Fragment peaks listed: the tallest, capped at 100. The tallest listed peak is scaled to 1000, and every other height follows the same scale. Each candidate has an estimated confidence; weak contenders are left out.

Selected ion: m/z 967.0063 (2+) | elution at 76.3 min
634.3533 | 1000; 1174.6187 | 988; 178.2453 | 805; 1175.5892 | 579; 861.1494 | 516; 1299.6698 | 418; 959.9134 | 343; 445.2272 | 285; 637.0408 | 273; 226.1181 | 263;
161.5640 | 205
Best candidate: LTTEWKPESQVPQYVK
Conf.: 0.60
Not ruled out: something else, 0.40
What each peak is:
226.1181 internal PQ
445.2272 b4
634.3533 y5
1174.6187 y10
1299.6698 b11

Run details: Experimental condition: organism: Saccharomyces cerevisiae. Proteins were digested with trypsin. The peptide ions were fragmented by HCD.